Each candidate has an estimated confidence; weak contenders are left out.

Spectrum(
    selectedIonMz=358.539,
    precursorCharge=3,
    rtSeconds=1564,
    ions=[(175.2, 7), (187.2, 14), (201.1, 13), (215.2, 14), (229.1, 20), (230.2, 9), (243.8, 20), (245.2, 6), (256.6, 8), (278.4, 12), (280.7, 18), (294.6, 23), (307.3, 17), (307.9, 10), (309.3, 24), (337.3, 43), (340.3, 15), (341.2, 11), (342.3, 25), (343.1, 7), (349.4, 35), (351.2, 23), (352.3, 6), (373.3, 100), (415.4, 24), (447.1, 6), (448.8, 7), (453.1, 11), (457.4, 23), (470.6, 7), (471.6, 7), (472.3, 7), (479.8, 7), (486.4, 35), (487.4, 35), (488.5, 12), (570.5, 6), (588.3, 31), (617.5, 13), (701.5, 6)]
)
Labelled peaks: y3 (373.3), y4 (486.4), y4²⁺ (243.8), y5 (617.5), y5²⁺ (309.3), b5 (457.4), b5²⁺ (229.1), b6 (588.3), b6²⁺ (294.6), b7 (701.5), b7²⁺ (351.2), b6-H2O (570.5), b7-H2O²⁺ (342.3)
Rank 1: TKGGIMLPEK [good]
PTMs: none | Formula: C47H84N12O14S | Matched intensity: 49% | Bond coverage: 3 of 9 | Precursor neutral mass: 1072.595 Da | Order taken from the database: T1-I5, P8-K10

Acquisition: The sample was obtained from Magallana gigas. Recorded for this sample: material: gill mitochondria. The digestion used trypsin. The fragmentation method was CID. Fragment tolerance: 0.5 m/z.